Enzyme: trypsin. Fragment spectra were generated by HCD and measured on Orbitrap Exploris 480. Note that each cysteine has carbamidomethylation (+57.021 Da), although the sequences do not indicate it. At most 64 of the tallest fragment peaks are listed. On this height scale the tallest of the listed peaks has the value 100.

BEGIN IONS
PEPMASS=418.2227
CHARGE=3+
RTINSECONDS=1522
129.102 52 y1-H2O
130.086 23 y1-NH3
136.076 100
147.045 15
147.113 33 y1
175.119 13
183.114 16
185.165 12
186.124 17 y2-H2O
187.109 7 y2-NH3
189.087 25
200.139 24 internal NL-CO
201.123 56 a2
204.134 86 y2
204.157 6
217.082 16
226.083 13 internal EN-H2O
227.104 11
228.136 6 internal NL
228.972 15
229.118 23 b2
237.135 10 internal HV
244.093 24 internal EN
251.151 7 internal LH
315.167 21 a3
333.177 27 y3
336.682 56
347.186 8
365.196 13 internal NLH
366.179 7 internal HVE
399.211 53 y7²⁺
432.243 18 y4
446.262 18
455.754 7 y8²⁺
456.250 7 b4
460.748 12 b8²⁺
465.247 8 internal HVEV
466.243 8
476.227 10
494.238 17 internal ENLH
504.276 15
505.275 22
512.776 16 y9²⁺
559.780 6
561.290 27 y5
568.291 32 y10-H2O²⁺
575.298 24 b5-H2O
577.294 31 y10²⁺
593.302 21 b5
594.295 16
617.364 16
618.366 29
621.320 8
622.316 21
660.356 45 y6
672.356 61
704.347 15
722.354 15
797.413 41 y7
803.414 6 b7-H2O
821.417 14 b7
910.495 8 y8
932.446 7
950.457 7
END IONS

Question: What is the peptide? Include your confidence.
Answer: VENLHVEVEGK
Confidence in the match: 99%
Competing matches: -

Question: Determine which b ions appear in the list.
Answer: b2, b4, b5, b7 and b8.

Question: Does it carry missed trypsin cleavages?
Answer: Count: 0.

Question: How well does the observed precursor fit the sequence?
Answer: Theoretical m/z = 418.2226, thus error = +0.3 ppm.